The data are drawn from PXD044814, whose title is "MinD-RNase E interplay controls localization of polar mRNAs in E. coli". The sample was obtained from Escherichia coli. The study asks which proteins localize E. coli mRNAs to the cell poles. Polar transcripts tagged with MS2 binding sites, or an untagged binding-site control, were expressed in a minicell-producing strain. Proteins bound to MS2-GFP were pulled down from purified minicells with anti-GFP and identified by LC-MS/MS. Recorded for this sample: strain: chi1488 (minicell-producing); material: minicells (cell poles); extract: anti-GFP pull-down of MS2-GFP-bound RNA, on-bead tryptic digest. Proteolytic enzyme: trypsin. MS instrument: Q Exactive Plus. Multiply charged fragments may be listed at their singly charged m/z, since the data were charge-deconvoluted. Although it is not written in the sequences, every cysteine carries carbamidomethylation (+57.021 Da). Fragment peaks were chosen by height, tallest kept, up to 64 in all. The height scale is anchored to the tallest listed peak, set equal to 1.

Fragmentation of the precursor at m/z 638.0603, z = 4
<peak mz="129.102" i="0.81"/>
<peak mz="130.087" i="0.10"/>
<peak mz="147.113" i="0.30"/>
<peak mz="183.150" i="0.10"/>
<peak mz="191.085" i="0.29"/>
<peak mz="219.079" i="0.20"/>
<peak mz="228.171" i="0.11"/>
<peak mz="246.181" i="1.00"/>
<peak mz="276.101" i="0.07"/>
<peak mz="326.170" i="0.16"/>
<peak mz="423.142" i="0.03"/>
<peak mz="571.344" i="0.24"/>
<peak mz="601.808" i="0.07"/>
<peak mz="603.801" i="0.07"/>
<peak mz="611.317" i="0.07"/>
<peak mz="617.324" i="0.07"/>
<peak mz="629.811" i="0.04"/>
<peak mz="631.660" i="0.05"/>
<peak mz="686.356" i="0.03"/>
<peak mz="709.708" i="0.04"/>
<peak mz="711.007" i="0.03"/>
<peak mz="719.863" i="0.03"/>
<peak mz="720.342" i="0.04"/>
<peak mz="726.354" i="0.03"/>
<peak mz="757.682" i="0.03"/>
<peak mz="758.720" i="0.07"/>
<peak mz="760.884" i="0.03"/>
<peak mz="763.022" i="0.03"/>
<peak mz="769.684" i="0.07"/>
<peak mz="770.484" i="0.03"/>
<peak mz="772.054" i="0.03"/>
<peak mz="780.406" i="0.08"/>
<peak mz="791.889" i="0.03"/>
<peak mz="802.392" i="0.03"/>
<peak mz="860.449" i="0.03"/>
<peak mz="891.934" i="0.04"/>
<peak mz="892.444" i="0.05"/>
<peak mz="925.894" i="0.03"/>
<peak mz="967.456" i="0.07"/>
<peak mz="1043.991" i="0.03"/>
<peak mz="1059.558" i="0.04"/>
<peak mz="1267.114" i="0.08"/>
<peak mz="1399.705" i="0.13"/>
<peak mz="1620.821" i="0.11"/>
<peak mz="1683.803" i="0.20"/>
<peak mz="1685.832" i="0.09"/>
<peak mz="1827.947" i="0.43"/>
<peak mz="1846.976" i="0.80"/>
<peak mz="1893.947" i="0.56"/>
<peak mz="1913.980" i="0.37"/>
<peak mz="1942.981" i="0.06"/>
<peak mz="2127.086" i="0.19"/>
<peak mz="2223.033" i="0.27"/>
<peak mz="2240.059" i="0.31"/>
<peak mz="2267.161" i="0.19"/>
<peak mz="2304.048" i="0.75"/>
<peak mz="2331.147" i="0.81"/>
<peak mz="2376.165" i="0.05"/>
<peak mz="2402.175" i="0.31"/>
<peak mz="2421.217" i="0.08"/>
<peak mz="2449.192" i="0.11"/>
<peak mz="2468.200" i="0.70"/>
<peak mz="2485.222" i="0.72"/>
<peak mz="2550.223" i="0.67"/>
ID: M(ox)AGM(ox)AIDGKDKGEAENEAKPIDVK (confidence 99%)
PTMs: oxidation on M1 and oxidation on M4; Molecular formula: C105H177N29O40S2; Mass error: -1.1 ppm; Protein's organism: Escherichia coli; Neutral mass: 2548.212 Da; Order not shown by the fragments: A5-I6, G8-K11, G12-E17, P20-D22
Matched peaks: 246.181 (y2); 2331.147 (y22); 129.102 (y1-18); 2304.048 (b22); 1827.947 (y17); 2240.059 (b22-64); 2402.175 (y23); 147.113 (y1); 191.085 (a2); 571.344 (y5); 219.079 (b2); 2267.161 (y22-64); 2127.086 (y20); 326.170 (internal-PID); 1399.705 (y13); 228.171 (y2-18); 130.087 (y1-17); 758.720 (y21^3+); 276.101 (b3); 1942.981 (y18); 709.708 (y20^3+); 423.142 (b4); 770.484 (y7); 925.894 (b18^2+)